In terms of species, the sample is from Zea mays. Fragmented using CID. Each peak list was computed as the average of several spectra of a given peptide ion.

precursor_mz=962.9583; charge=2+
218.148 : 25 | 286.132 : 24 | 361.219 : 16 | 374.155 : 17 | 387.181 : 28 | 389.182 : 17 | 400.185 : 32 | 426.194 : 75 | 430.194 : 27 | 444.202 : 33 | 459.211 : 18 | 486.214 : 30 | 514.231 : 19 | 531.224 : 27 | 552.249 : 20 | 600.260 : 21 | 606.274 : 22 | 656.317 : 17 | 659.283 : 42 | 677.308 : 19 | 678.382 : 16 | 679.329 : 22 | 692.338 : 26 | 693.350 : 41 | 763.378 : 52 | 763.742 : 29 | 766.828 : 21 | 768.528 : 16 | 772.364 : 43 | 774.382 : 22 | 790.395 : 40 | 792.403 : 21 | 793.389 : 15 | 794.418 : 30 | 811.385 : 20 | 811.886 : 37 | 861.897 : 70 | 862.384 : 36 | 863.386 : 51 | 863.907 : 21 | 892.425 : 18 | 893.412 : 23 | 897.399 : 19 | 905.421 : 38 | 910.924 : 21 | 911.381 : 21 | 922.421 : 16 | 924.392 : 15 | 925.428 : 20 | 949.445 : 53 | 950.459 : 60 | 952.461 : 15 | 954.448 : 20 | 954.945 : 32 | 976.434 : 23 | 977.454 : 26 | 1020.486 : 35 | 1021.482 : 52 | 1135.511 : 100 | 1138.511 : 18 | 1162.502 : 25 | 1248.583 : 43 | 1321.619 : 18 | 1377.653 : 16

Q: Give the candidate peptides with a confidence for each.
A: TTTTGSGALDAGEAGTSSAAAK
Confidence in the match: confident, 99%

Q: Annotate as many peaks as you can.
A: {"218.148": "y2", "692.338": "y8", "763.378": "y9", "892.425": "y10", "949.445": "y11", "1020.486": "y12", "1135.511": "y13", "1248.583": "y14", "811.385": "y19++", "861.897": "y20++", "606.274": "b7", "677.308": "b8", "790.395": "b9", "905.421": "b10", "976.434": "b11", "1162.502": "b13", "286.132": "b3-H2O", "387.181": "b4-H2O", "444.202": "b5-H2O", "531.224": "b6-H2O", "659.283": "b8-H2O", "772.364": "b9-H2O", "954.448": "parent-NH3++", "811.886": "y19++ M+1", "950.459": "y11 M+1", "954.945": "parent-NH3++ M+1"}

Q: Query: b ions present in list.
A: b7, b8, b9, b10, b11 and b13.

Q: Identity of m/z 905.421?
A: Ion: b10. m/z: 905.421. Corresponds to the first 10 residues (TTTTGSGALD), charge 1+.

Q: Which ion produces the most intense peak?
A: m/z 1135.511: y13, the last 13 residues (DAGEAGTSSAAAK), charge 1+.

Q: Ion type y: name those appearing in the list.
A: y2, y8, y9, y10, y11, y12, y13, y14, y19 and y20.